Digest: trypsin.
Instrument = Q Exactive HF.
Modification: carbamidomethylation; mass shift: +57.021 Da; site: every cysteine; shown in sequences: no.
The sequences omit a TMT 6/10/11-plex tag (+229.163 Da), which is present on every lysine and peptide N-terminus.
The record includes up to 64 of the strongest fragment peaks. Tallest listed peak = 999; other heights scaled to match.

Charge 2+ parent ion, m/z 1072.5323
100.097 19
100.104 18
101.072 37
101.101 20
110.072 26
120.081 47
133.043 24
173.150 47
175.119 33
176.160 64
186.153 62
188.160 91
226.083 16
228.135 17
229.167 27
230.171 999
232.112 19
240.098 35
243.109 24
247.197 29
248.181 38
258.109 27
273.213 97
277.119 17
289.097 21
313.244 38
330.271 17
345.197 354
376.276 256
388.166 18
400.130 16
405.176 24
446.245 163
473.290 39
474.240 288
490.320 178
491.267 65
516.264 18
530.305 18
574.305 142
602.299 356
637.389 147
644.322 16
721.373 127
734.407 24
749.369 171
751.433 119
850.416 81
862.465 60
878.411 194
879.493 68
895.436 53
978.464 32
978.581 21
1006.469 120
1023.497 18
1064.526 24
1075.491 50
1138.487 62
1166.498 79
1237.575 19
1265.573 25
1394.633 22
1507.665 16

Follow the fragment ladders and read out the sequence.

Precursor neutral mass is 2143.050 Da (m/z 1072.5323, charge state 2+).

Here is the y series, read from the C-terminus and starting from water plus a proton (19.018):
y1 376.276: +357.258 = K(+229.16)
y2 490.320: +114.044 = N
y3 637.389: +147.069 = F
y4 751.433: +114.044 = N
y5 879.493: +128.060 = Q
Step from the last y ion to MH+: 1264.56 = an unassigned stretch

b-ion ladder, read starting at the N-terminus, from a single proton (1.007):
b1 345.197: +344.190 = D with the terminal +229.16
b2 474.240: +129.043 = E
b3 602.299: +128.059 = Q
b4 749.369: +147.070 = F
b5 878.411: +129.042 = E
b6 1006.469: +128.058 = Q
b7 1166.498: +160.029 = C(+57.02)
b8 1265.573: +99.075 = V
b10 1507.665: +242.092 = a mass that would fit N + Q
Delta mass, final b ion to full peptide (MH+ minus water): 618.38 = an unassigned stretch

We match the spectrum to DEQFEQCVQNFNK, calculated mass 2143.041 Da.

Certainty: firm
Fragment assignments: imm Q 101.072, imm F 120.081, imm C(cam) 133.043, int VQ 228.135, whole tag 230.171, int EQ-18 240.098, int QN 243.109, int EQ 258.109, int FE 277.119, int QC 289.097, b1 345.197, y1 376.276, int QCV 388.166, int EQF 405.176, a2 446.245, y2-17 473.290, b2 474.240, y2 490.320, a3 574.305, b3 602.299, y3 637.389, a4 721.373, y4-17 734.407, b4 749.369, y4 751.433, a5 850.416, y5-17 862.465, b5 878.411, y5 879.493, b6 1006.469, b7 1166.498, a8 1237.575, b8 1265.573, b10 1507.665